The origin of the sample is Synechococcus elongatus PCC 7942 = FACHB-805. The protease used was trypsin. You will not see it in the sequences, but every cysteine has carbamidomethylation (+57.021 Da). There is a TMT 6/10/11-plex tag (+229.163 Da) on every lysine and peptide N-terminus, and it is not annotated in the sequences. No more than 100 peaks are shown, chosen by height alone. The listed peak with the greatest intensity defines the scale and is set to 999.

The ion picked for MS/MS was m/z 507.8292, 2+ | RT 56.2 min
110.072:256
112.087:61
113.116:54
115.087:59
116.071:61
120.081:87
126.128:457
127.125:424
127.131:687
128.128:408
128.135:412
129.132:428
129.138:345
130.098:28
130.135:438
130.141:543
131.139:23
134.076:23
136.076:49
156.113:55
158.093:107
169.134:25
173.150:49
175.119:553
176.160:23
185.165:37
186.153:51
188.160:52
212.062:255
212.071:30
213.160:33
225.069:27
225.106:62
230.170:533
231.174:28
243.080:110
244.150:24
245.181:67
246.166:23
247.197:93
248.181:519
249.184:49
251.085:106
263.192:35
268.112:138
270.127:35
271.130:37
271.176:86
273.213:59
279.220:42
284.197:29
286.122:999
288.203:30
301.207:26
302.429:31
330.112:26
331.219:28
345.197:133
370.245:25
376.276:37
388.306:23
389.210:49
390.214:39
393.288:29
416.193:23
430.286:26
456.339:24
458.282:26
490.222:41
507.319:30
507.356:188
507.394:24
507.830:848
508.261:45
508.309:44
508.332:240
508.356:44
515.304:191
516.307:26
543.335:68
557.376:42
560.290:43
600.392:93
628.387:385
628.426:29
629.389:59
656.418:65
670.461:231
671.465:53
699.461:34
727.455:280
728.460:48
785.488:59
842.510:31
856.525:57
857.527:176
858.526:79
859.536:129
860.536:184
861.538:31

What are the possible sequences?
DLGLVIR - confident, 99%

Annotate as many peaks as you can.
175.119 y1, 288.203 y2, 557.376 y5, 670.461 y6, 345.197 b1, 458.282 b2, 515.304 b3, 628.387 b4, 727.455 b5, 158.093 y1-NH3, 271.176 y2-NH3, 370.245 y3-NH3, 430.286 a2, 600.392 a4, 699.461 a5, 507.830 precursor²⁺, 284.197 int LGL, 112.087 Imm-R-NH3, 230.170 whole tag, 126.128 reporter ion, 127.125 reporter ion, 127.131 reporter ion, 128.128 reporter ion, 128.135 reporter ion, 129.132 reporter ion, 129.138 reporter ion, 130.135 reporter ion, 130.141 reporter ion, 131.139 reporter ion, 231.174 whole tag 13C, 508.332 precursor²⁺ 13C, 516.307 b3 13C, 629.389 b4 13C, 671.465 y6 13C, 728.460 b5 13C